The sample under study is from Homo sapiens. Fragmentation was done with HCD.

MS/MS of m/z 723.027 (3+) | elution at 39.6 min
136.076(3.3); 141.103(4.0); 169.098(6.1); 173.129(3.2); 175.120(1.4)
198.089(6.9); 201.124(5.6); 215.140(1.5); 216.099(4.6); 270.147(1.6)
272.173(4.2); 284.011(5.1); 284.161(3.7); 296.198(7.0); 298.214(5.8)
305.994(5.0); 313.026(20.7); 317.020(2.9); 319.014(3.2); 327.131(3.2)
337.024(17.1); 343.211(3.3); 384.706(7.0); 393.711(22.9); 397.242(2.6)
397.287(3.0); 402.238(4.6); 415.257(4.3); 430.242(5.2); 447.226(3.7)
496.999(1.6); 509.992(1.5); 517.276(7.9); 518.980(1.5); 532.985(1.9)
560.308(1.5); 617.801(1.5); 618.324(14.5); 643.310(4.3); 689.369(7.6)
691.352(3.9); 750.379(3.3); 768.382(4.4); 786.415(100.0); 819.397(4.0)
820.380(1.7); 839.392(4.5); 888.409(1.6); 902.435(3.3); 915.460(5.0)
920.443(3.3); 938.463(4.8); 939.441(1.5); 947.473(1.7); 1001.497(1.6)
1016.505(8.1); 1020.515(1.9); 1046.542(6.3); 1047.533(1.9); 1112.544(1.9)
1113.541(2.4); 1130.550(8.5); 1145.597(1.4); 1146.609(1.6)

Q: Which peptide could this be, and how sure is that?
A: ISLTYGDSTVNTEPATSSAPR (0.99)

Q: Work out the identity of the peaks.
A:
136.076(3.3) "immonium Y"; 141.103(4.0) "int(PA-CO)"; 169.098(6.1) "int(PA)"; 173.129(3.2) "a2"; 175.120(1.4) "y1"
198.089(6.9) "int(NT-H2O)"; 201.124(5.6) "b2"; 215.140(1.5) "int(LT)"; 216.099(4.6) "int(NT)"; 270.147(1.6) "int(PAT)"
272.173(4.2) "y2"; 284.011(5.1) "none"; 284.161(3.7) "none"; 296.198(7.0) "b3-H2O"; 298.214(5.8) "none"
305.994(5.0) "none"; 313.026(20.7) "none"; 317.020(2.9) "none"; 319.014(3.2) "none"; 327.131(3.2) "none"
337.024(17.1) "none"; 343.211(3.3) "y3"; 384.706(7.0) "y8-H2O++"; 393.711(22.9) "y8++"; 397.242(2.6) "none"
397.287(3.0) "none"; 402.238(4.6) "none"; 415.257(4.3) "b4"; 430.242(5.2) "y4"; 447.226(3.7) "none"
496.999(1.6) "none"; 509.992(1.5) "none"; 517.276(7.9) "y5"; 518.980(1.5) "none"; 532.985(1.9) "none"
560.308(1.5) "b5-H2O"; 617.801(1.5) "none"; 618.324(14.5) "y6"; 643.310(4.3) "none"; 689.369(7.6) "y7"
691.352(3.9) "none"; 750.379(3.3) "b7"; 768.382(4.4) "none"; 786.415(100.0) "y8"; 819.397(4.0) "b8-H2O"
820.380(1.7) "none"; 839.392(4.5) "none"; 888.409(1.6) "none"; 902.435(3.3) "none"; 915.460(5.0) "y9"
920.443(3.3) "b9-H2O"; 938.463(4.8) "b9"; 939.441(1.5) "none"; 947.473(1.7) "none"; 1001.497(1.6) "none"
1016.505(8.1) "y10"; 1020.515(1.9) "none"; 1046.542(6.3) "none"; 1047.533(1.9) "none"; 1112.544(1.9) "y11-H2O"
1113.541(2.4) "y11-H2O M+1"; 1130.550(8.5) "y11"; 1145.597(1.4) "none"; 1146.609(1.6) "none"